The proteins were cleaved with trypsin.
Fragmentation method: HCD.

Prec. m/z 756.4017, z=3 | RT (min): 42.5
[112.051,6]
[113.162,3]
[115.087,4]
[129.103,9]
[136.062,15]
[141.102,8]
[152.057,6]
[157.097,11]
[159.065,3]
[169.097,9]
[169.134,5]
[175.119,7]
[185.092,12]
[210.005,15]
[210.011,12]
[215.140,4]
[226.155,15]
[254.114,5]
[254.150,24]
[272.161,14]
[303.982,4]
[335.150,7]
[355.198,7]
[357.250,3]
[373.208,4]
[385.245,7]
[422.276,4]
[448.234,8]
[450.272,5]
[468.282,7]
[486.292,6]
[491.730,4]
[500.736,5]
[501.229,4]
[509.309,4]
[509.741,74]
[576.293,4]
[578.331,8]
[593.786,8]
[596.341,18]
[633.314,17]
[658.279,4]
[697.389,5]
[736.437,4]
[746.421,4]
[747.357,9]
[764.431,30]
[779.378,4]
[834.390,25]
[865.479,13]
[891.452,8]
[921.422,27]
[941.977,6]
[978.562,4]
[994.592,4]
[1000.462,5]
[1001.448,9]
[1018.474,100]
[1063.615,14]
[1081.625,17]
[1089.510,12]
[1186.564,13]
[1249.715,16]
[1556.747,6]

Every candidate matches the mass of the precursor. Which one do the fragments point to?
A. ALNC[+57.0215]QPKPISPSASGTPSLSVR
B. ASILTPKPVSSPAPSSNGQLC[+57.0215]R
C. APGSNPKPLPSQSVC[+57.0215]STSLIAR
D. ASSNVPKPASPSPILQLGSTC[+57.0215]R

The answer is B. Matched b and y ions per candidate: 1 for A, 22 for B, 2 for C and 2 for D.

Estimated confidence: 0.99
Peaks accounted for: 1018.474 y9; 509.741 y9 2+; 921.422 y8; 834.390 y7; 254.150 b3-H2O; 596.341 int PKPVSS; 1081.625 b11; 633.314 y5; 1249.715 b13; 226.155 int PK; 1063.615 b11-H2O; 272.161 b3; 1186.564 y11; 185.092 int SP; 1089.510 y10; 157.097 int SP-CO; 169.097 int PA; 747.357 y6; 1001.448 y9-NH3; 141.102 int PA-CO; 593.786 y11 2+; 891.452 y17 2+; 448.234 y3; 468.282 b5-H2O; 335.150 y2; 175.119 y1; 385.245 b4; 941.977 y18 2+; 486.292 b5; 1556.747 y15; 1000.462 y9-H2O; 500.736 y9-H2O 2+; 501.229 y9-NH3 2+; 422.276 int PKPV; 215.140 int LT; 509.309 int PKPVS; 576.293 y4; 994.592 b10; 357.250 a4